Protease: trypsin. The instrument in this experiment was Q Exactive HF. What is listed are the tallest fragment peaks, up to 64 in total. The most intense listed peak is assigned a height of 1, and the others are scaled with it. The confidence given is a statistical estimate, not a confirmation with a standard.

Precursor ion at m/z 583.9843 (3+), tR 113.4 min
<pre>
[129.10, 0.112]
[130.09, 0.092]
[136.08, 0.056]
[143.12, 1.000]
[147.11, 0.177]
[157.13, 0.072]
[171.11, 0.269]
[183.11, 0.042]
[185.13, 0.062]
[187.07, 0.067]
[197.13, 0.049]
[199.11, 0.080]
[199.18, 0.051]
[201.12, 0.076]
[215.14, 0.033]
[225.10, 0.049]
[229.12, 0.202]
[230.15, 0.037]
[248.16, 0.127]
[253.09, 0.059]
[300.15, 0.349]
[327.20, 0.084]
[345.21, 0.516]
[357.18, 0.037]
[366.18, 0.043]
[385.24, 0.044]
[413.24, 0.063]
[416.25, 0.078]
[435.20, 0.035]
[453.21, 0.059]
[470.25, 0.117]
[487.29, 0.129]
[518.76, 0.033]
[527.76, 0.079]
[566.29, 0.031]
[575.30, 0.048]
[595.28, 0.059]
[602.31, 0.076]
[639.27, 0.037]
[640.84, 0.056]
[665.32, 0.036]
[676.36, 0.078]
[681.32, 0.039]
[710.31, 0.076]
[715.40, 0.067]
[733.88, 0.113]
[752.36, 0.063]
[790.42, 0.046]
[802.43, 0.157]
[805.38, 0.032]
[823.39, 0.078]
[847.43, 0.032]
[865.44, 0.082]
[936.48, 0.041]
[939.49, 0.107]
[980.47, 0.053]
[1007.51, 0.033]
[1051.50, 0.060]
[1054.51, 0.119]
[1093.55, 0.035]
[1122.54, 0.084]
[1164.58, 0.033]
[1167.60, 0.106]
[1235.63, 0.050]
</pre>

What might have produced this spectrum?
GIIDAILDHSIDAAPTK [firm, 99%]

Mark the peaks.
147.11 [y1], 248.16 [y2], 345.21 [y3], 416.25 [y4], 487.29 [y5], 602.31 [y6], 715.40 [y7], 802.43 [y8], 939.49 [y9], 470.25 [y9++], 1054.51 [y10], 527.76 [y10++], 1167.60 [y11], 640.84 [y12++], 676.36 [y13++], 733.88 [y14++], 790.42 [y15++], 171.11 [b2], 129.10 [y1-H2O], 130.09 [y1-NH3], 230.15 [y2-H2O], 327.20 [y3-H2O], 518.76 [y10-H2O++], 575.30 [y11-H2O++], 143.12 [a2], 157.13 [internal AI-CO], 183.11 [internal SI-H2O], 185.13 [internal AI], 187.07 [internal DA], 199.11 [internal PT], 201.12 [internal SI], 225.10 [internal HS], 229.12 [internal ID], 253.09 [internal DH], 300.15 [internal IDA], 366.18 [internal LDH], 413.24 [internal IIDA], 453.21 [internal LDHS]